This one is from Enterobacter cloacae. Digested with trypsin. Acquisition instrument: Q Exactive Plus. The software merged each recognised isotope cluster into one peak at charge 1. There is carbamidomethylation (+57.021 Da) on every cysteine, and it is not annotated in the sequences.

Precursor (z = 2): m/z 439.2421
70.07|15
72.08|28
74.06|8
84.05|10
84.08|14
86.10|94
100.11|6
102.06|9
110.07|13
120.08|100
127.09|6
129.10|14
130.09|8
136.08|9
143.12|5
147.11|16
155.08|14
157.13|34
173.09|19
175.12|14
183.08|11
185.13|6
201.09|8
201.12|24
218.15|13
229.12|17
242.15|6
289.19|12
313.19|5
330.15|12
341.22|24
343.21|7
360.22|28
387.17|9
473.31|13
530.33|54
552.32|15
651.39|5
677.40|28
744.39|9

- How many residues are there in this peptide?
  Peptide length = 9 residues.

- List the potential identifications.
  EAFGLAAAK (0.99)

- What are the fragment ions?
  120.08 = F immonium, 86.10 = L/I immonium, 530.33 = y6, 157.13 = LA-CO internal, 677.40 = y7, 360.22 = y4, 201.12 = y2-NH3, 173.09 = a2, 147.11 = y1, 129.10 = y1-H2O, 84.08 = K-NH3 immonium, 218.15 = y2, 473.31 = y5, 330.15 = b3-H2O, 289.19 = y3, 183.08 = b2-H2O, 84.05 = E-H2O immonium, 102.06 = a1, 387.17 = b4-H2O, 201.09 = b2, 130.09 = y1-NH3, 242.15 = GLA internal, 185.13 = LA internal, 313.19 = GLAA internal

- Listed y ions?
  y1, y2, y3, y4, y5, y6 and y7.

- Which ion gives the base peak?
  The peak at m/z 120.08 is F immonium: the immonium ion of phenylalanine.

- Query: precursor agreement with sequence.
  The deviation from the calculated m/z of 439.2425 is -1.0 ppm.

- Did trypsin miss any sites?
  The peptide contains none.